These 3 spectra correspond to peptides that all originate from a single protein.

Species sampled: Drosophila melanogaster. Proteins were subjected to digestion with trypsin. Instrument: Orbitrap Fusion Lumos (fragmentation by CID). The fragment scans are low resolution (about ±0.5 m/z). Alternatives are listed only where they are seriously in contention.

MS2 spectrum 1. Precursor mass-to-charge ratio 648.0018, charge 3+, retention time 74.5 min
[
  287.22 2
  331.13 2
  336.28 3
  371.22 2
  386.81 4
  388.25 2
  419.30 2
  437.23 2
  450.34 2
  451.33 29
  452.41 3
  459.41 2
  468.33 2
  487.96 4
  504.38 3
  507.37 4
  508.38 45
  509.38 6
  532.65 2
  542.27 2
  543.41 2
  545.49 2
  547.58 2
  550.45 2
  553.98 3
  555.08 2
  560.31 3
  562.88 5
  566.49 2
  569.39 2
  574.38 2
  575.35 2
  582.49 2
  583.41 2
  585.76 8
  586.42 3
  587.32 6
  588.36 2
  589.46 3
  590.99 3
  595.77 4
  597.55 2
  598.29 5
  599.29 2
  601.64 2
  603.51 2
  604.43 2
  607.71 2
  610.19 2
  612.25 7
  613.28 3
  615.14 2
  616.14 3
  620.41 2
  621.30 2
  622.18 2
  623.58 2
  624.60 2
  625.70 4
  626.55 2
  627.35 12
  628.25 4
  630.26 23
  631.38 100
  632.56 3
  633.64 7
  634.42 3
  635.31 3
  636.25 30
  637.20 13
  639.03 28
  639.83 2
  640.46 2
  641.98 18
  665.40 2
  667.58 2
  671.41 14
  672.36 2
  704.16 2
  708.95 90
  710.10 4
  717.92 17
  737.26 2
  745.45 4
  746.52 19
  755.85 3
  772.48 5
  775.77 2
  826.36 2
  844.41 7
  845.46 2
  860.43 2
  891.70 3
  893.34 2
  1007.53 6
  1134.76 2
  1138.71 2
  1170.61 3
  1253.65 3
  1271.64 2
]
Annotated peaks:
| m/z | ion |
|---|---|
| 451.33 | y1 |
| 508.38 | y2 |
| 671.41 | y3 |
| 336.28 | y3²⁺ |
| 772.48 | y4 |
| 468.33 | y5²⁺ |
| 745.45 | b3 |
| 860.43 | b4 |
| 1007.53 | b5 |
| 504.38 | b5²⁺ |
| 1170.61 | b6 |
| 585.76 | b6²⁺ |
| 1271.64 | b7 |
| 636.25 | b7²⁺ |
| 717.92 | b8²⁺ |
| 746.52 | b9²⁺ |
| 1253.65 | b7-H2O |
| 627.35 | b7-H2O²⁺ |
| 708.95 | b8-H2O²⁺ |
| 641.98 | parent-H2O³⁺ |
| 452.41 | y1 isotope |
| 509.38 | y2 isotope |
| 672.36 | y3 isotope |
Sequence: [+304.2071]-NYYDFYTYGK[+304.2071]
Match probability: 99%

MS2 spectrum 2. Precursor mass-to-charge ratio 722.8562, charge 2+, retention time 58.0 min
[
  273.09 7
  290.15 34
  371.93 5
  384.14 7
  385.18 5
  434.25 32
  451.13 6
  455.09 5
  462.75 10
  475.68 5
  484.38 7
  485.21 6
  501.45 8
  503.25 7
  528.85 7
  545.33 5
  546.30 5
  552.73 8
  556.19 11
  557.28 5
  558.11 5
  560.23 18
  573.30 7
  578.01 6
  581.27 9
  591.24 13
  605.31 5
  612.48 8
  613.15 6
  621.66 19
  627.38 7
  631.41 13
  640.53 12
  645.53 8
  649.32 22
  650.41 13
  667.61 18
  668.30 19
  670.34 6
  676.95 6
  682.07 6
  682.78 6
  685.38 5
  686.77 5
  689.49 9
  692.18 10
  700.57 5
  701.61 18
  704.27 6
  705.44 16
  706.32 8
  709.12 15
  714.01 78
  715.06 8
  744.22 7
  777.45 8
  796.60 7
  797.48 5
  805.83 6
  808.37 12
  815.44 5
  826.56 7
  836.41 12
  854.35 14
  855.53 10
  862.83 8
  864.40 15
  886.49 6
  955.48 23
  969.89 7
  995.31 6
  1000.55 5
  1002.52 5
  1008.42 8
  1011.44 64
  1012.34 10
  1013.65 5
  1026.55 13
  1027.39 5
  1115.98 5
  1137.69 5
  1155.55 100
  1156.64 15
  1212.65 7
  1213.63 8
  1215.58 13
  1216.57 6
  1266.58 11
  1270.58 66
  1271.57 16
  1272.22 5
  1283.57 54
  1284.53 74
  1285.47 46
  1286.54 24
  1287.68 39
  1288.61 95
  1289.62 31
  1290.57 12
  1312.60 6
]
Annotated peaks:
| m/z | ion |
|---|---|
| 290.15 | y2 |
| 591.24 | y5 |
| 777.45 | y6 |
| 864.40 | y7 |
| 1011.44 | y8 |
| 434.25 | b1 |
| 581.27 | b2 |
| 668.30 | b3 |
| 854.35 | b4 |
| 955.48 | b5 |
| 1026.55 | b6 |
| 1155.55 | b7 |
| 1270.58 | b8 |
| 273.09 | y2-NH3 |
| 573.30 | y5-H2O |
| 836.41 | b4-H2O |
| 1008.42 | b6-H2O |
| 714.01 | parent-H2O²⁺ |
| 855.53 | b4 isotope |
| 1012.34 | y8 isotope |
| 1027.39 | b6 isotope |
| 1156.64 | b7 isotope |
| 1271.57 | b8 isotope |
Sequence: [+304.2071]-EFSWTAEDR
Match probability: 99%

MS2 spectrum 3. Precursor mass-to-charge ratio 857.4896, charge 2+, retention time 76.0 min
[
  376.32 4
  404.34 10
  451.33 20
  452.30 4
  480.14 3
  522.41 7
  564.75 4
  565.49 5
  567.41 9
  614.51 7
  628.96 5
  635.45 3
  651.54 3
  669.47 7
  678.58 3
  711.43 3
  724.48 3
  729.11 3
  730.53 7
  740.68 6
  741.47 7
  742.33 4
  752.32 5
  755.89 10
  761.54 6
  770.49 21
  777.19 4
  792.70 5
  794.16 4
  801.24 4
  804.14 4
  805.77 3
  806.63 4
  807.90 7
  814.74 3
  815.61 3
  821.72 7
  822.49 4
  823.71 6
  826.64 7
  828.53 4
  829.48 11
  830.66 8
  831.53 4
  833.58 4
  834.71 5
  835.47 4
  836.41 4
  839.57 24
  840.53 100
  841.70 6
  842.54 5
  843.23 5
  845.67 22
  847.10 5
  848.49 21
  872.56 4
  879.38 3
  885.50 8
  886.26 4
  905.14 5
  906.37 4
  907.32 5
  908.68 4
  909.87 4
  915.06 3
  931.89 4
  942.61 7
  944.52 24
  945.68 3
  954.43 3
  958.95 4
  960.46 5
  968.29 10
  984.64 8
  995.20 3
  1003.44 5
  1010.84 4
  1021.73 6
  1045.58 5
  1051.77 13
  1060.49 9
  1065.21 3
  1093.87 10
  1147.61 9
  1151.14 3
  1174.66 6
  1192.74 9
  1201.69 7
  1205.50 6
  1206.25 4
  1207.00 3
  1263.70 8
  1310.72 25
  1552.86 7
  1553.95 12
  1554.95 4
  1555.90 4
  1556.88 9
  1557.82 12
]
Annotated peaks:
| m/z | ion |
|---|---|
| 451.33 | y1 |
| 522.41 | y2 |
| 669.47 | y3 |
| 770.49 | y4 |
| 885.50 | y5 |
| 984.64 | y6 |
| 1147.61 | y7 |
| 1310.72 | y8 |
| 404.34 | b1 |
| 567.41 | b2 |
| 730.53 | b3 |
| 829.48 | b4 |
| 944.52 | b5 |
| 1045.58 | b6 |
| 1192.74 | b7 |
| 1263.70 | b8 |
| 1174.66 | b7-H2O |
| 376.32 | a1 |
| 848.49 | parent-H2O²⁺ |
| 452.30 | y1 isotope |
| 945.68 | b5 isotope |
Sequence: [+304.2071]-VYYVDTFAK[+304.2071]
Match probability: 99%

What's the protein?
Larval serum protein 1 gamma chain (Lsp1gamma, P11997).

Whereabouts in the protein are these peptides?
NYYDFYTYGK (374-383), EFSWTAEDR (627-635), VYYVDTFAK (746-754).

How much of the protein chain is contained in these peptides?
The peptides include 28 of the 772 residues of the protein (4%).